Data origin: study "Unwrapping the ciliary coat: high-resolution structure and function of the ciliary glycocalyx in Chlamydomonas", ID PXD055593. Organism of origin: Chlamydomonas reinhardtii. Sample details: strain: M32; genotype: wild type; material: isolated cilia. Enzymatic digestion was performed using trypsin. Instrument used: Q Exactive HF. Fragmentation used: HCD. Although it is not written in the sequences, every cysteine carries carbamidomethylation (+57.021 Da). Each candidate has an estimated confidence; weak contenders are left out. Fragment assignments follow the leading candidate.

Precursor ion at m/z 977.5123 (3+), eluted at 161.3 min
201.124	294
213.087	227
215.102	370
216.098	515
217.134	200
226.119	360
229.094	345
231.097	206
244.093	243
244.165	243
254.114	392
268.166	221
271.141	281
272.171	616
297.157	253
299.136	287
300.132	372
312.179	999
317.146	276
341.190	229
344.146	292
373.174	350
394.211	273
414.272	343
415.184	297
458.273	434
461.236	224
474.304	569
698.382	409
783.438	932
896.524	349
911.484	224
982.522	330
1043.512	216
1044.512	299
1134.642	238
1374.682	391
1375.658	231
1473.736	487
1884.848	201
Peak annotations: 341.190 y3 | 911.484 y8 | 982.522 y9 | 373.174 b4 | 226.119 b3-H2O | 1374.682 b15-NH3
Candidate: AATEAALGADHAQALTSAANLASLLQEHGK, tentative